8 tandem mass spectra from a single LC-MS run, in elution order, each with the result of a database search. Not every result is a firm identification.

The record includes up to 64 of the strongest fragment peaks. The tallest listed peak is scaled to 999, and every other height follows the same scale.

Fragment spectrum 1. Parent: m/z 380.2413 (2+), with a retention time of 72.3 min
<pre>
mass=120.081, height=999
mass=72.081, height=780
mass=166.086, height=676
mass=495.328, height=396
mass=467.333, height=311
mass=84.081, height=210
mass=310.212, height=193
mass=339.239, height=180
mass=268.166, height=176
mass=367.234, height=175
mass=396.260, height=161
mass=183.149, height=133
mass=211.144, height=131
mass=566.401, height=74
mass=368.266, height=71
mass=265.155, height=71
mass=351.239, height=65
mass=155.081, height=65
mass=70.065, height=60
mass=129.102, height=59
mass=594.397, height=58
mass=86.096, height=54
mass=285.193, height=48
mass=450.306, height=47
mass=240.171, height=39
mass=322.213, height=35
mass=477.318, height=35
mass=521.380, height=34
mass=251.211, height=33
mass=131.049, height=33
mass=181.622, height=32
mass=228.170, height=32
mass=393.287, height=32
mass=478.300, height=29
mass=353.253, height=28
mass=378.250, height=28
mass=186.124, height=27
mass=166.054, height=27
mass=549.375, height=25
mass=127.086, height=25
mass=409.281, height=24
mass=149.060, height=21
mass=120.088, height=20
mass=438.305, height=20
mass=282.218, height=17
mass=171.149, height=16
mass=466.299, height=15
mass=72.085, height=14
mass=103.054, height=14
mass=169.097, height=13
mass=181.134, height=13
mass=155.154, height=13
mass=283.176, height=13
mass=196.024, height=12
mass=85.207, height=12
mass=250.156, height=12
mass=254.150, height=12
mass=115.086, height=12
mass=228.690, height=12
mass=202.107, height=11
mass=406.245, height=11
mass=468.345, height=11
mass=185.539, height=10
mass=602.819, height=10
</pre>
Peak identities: {"y1": 166.086, "y2": 265.155, "b2": 186.124, "b3": 283.176, "b4": 396.260, "b5": 495.328, "b6": 594.397, "b2-NH3": 169.097, "b4-H2O": 378.250, "b5-H2O": 477.318, "b5-NH3": 478.300, "a4": 368.266, "a5": 467.333, "a6": 566.401, "internal GP-CO": 127.086, "internal GP": 155.081, "internal PL-CO": 183.149, "internal PL": 211.144, "internal GPL": 268.166, "internal PLV": 310.212, "internal GPLV": 367.234, "internal PLVV": 409.281, "imm P": 70.065, "imm V": 72.081, "imm K-NH3": 84.081, "imm L/I": 86.096, "imm F": 120.081}
Sequence: KGPLVVF - 95%
Modified residues: none | Chemical formula: C38H62N8O8 | Calculated monoisotopic mass: 758.4691 Da | Neutral mass: 758.468 Da | Order taken from the database: K1-G2

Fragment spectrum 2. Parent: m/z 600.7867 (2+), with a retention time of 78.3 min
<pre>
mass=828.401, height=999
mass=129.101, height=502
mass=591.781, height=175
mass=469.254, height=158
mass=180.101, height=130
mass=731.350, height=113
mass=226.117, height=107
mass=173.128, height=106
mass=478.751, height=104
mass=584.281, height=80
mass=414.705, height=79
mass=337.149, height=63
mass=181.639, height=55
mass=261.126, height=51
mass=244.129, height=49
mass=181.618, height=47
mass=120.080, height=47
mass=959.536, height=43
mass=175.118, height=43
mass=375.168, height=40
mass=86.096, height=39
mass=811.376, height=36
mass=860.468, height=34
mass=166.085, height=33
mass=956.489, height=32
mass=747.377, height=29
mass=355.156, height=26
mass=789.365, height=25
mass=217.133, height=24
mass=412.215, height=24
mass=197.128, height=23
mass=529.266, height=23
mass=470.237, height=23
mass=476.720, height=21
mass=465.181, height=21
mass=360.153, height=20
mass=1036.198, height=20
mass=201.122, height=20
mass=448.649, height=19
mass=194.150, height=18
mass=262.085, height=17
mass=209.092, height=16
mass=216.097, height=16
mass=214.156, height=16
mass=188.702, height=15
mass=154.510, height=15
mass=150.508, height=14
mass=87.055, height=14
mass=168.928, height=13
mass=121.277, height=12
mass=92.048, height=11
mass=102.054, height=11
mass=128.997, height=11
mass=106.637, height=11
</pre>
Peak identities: {"y1": 175.118, "y3": 469.254, "y4": 584.281, "y5": 731.350, "y6": 828.401, "y6(2+)": 414.705, "y7": 956.489, "y7(2+)": 478.751, "y6-NH3": 811.376, "y7-NH3(2+)": 470.237, "b3-H2O": 355.156, "a1": 102.054, "prec-H2O(2+)": 591.781, "internal DK": 244.129, "internal PFD": 360.153, "imm F": 120.080}
Sequence: EDKPFDFFR - 99%
Modified residues: none | Chemical formula: C57H77N13O16 | Calculated monoisotopic mass: 1199.5611 Da | Neutral mass: 1199.559 Da | Order taken from the database: E1-D2

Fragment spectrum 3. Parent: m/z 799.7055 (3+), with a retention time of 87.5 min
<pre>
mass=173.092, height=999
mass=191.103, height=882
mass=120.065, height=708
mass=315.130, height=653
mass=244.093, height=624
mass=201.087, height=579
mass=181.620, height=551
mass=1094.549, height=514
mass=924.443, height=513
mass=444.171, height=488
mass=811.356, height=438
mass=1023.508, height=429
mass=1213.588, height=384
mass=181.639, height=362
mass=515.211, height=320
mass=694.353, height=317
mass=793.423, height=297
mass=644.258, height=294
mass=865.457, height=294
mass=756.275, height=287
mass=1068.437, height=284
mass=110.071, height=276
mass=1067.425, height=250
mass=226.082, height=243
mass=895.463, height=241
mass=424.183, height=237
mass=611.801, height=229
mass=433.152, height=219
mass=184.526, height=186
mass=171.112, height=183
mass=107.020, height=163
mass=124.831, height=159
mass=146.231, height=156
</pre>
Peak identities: {"y1": 120.065, "y2": 191.103, "b2": 201.087, "b3": 315.130, "b4": 444.171, "b5": 515.211, "b6": 644.258, "y10-H2O": 1094.549, "b7-NH3": 756.275, "b11-H2O": 1067.425, "a2": 173.092, "internal VA": 171.112, "internal EN-H2O": 226.082, "internal EN": 244.093, "imm H": 110.071, "b11-H2O isotope": 1068.437}
Sequence: AENEAEEGGPTVTESDIQHIVAT - 90%
Modified residues: none | Chemical formula: C99H157N27O42 | Calculated monoisotopic mass: 2396.0979 Da | Neutral mass: 2396.095 Da | Order taken from the database: A1-E2, E7-V21

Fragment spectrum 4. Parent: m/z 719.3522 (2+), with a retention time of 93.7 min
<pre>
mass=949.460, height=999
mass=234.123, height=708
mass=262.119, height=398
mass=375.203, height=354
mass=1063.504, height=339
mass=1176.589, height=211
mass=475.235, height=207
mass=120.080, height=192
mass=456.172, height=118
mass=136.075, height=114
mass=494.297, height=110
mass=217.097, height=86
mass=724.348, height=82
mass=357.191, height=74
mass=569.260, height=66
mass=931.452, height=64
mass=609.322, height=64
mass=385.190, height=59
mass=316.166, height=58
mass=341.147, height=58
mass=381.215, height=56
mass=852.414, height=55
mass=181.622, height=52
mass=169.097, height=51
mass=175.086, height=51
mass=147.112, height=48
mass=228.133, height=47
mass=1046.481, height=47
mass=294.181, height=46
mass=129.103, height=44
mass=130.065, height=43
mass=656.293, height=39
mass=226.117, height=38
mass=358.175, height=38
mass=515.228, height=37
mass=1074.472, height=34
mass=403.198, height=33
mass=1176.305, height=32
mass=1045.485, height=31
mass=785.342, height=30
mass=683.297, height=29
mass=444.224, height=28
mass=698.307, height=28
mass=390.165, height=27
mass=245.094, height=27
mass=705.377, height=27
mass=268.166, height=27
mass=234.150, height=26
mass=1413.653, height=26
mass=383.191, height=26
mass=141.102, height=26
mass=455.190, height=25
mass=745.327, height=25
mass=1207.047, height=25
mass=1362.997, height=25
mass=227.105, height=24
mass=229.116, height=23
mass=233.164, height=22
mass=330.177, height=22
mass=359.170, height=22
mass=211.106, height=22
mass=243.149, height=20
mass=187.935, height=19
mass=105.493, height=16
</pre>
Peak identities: {"y1": 147.112, "y2": 294.181, "y3": 381.215, "y4": 494.297, "y5": 609.322, "y6": 724.348, "y7": 852.414, "y8": 949.460, "y8(2+)": 475.235, "y9": 1063.504, "y10": 1176.589, "b2": 262.119, "b3": 375.203, "y1-H2O": 129.103, "y8-H2O": 931.452, "y9-H2O": 1045.485, "y9-NH3": 1046.481, "b2-NH3": 245.094, "b3-H2O": 357.191, "b3-NH3": 358.175, "a2": 234.123, "internal PQ": 226.117, "internal LN": 228.133, "internal DL": 229.116, "internal PQD": 341.147, "internal NPQD": 455.190, "internal PQDD": 456.172, "internal PQDDL": 569.260, "imm F": 120.080}
Sequence: NFLNPQDDLSFK - 99%
Modified residues: none | Chemical formula: C65H96N16O21 | Calculated monoisotopic mass: 1436.6936 Da | Neutral mass: 1436.690 Da | Order taken from the database: N1-F2

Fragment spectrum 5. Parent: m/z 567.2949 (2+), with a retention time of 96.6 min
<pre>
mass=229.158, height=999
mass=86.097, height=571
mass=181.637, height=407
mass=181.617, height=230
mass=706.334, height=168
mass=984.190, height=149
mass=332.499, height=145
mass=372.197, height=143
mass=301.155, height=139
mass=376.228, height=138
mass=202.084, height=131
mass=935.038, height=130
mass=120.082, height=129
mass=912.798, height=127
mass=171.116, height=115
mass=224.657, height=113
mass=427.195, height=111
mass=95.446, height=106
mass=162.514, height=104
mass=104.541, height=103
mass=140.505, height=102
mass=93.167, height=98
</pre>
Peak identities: {"y2": 229.158, "y3": 376.228, "b2": 202.084, "b3": 301.155, "imm L/I": 86.097, "imm F": 120.082}
Sequence: NSVATGEVFPL - 65%
Neutral mass: 1132.575 Da

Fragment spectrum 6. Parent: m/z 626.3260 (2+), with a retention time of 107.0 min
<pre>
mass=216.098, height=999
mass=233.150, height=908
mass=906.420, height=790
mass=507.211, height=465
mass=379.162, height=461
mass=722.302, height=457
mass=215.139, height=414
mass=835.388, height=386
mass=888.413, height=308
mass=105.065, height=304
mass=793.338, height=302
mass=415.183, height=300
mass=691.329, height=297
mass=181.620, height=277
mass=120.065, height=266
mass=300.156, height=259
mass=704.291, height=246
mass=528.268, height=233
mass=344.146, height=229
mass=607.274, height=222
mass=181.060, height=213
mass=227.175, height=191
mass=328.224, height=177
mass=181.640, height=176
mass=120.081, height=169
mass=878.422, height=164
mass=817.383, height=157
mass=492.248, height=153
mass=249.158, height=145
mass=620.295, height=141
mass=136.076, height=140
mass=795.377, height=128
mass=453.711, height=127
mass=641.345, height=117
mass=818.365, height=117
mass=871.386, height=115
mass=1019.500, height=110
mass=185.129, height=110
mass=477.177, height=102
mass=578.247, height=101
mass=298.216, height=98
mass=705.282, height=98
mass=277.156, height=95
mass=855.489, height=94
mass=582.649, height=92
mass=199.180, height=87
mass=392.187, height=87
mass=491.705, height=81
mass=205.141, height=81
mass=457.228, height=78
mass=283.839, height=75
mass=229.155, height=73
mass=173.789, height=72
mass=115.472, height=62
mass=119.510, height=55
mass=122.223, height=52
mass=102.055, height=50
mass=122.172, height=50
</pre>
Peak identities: {"y1": 120.065, "y2": 233.150, "b2": 216.098, "b3": 379.162, "b4": 492.248, "b5": 607.274, "b6": 722.302, "b7": 835.388, "b8": 906.420, "b9": 1019.500, "y1-H2O": 102.055, "y2-H2O": 215.139, "y3-H2O": 328.224, "y8-H2O": 855.489, "b6-H2O": 704.291, "b6-NH3": 705.282, "b7-H2O": 817.383, "b7-NH3": 818.365, "b8-H2O": 888.413, "a8": 878.422, "internal IA": 185.129, "internal IL-CO": 199.180, "internal IL": 227.175, "internal YL-CO": 249.158, "internal YL": 277.156, "internal IAI": 298.216, "internal DIA": 300.156, "internal LDD": 344.146, "internal DDIA": 415.183, "internal LDDI": 457.228, "internal YLDD": 507.211, "imm Y": 136.076}
Sequence: SQYLDDIAILT - 99%
Modified residues: none | Chemical formula: C56H90N12O20 | Calculated monoisotopic mass: 1250.6394 Da | Neutral mass: 1250.637 Da | Order taken from the database: S1-Q2

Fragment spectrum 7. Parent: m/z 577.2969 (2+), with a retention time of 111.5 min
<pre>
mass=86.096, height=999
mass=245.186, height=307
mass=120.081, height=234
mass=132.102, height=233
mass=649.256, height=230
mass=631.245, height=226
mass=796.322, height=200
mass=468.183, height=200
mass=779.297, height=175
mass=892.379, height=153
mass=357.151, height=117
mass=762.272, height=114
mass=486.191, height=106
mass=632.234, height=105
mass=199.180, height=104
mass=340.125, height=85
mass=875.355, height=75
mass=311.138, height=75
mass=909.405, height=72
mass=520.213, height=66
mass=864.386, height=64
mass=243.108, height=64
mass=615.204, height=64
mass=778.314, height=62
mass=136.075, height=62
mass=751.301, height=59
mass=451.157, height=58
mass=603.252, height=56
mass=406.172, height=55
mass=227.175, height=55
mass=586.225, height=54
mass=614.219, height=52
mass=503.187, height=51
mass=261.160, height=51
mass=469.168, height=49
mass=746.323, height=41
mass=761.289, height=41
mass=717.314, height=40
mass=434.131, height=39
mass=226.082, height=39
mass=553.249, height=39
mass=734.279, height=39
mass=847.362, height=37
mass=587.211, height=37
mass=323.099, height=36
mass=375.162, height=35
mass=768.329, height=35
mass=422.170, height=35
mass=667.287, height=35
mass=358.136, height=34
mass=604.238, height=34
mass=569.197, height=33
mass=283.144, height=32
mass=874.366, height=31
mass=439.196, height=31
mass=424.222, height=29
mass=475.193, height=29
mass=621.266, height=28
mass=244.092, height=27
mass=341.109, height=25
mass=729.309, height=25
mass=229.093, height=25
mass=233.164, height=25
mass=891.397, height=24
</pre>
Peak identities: {"y1": 132.102, "y2": 245.186, "b2": 244.092, "b3": 358.136, "b4": 486.191, "b5": 649.256, "b6": 796.322, "b7": 909.405, "y2-H2O": 227.175, "b2-H2O": 226.082, "b3-H2O": 340.125, "b3-NH3": 341.109, "b4-H2O": 468.183, "b4-NH3": 469.168, "b5-H2O": 631.245, "b5-NH3": 632.234, "b6-H2O": 778.314, "b6-NH3": 779.297, "b7-H2O": 891.397, "b7-NH3": 892.379, "a5": 621.266, "a6": 768.329, "internal NN": 229.093, "internal FL-CO": 233.164, "internal NQ": 243.108, "internal FL": 261.160, "internal YF-CO": 283.144, "internal YF": 311.138, "internal NNQ": 357.151, "internal NQY": 406.172, "internal YFL": 424.222, "internal QYF": 439.196, "internal NNQY": 520.213, "imm L/I": 86.096, "imm F": 120.081, "imm Y": 136.075}
Sequence: ENNQYFLIL - 99%
Modified residues: none | Chemical formula: C54H80N12O16 | Calculated monoisotopic mass: 1152.5815 Da | Neutral mass: 1152.579 Da | Order taken from the database: E1-N2

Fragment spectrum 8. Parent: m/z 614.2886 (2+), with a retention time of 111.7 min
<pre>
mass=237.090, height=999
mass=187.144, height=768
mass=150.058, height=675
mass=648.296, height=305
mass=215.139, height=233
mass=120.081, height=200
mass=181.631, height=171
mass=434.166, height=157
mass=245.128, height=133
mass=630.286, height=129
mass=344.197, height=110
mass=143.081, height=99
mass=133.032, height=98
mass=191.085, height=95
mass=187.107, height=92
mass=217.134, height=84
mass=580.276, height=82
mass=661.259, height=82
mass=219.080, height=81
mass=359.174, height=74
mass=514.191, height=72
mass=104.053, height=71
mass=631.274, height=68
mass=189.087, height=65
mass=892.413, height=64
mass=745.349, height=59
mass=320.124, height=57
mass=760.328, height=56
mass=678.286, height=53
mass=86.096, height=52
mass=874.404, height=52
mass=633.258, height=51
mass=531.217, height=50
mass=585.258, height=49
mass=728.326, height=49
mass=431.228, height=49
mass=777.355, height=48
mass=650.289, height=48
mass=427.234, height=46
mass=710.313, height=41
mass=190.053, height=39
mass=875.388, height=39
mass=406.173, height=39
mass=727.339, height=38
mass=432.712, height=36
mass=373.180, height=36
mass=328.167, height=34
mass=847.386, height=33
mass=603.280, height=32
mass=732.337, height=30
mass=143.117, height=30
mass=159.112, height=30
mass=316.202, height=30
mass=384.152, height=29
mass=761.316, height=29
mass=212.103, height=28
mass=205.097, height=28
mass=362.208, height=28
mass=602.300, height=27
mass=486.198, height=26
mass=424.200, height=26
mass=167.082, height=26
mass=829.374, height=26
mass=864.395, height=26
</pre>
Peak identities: {"y1": 150.058, "y2": 237.090, "y5": 580.276, "b2": 215.139, "b3": 362.208, "b6": 648.296, "b7": 745.349, "b8": 892.413, "y2-H2O": 219.080, "b3-H2O": 344.197, "b6-H2O": 630.286, "b6-NH3": 631.274, "b7-H2O": 727.339, "b7-NH3": 728.326, "b8-H2O": 874.404, "b8-NH3": 875.388, "a2": 187.144, "internal VS-CO": 159.112, "internal VS": 187.107, "internal FG": 205.097, "internal NP": 212.103, "internal PF-CO": 217.134, "internal PF": 245.128, "internal FGD": 320.124, "internal GDNP": 384.152, "internal PFVS": 431.228, "internal FGDN": 434.166, "imm L/I": 86.096, "imm M": 104.053, "imm F": 120.081}
Sequence: TIFGDNPFVSM - 99%
Modified residues: none | Chemical formula: C56H82N12O17S | Calculated monoisotopic mass: 1226.5642 Da | Neutral mass: 1226.563 Da | Order taken from the database: T1-I2, G4-N6

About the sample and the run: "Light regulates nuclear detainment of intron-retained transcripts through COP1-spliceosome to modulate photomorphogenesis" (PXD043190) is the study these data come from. The analysed material came from Arabidopsis thaliana. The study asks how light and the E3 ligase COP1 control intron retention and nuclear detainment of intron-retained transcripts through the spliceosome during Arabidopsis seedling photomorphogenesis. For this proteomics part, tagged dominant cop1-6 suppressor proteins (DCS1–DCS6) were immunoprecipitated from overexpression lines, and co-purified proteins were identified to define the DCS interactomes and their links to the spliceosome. The sample: genotype: DCS1 overexpression (YFP tag); treatment: immunoprecipitation bait DCS1 (YFP tag). Protein digestion was performed with trypsin. The fragmentation method was HCD, and the measurements were made on Orbitrap Fusion.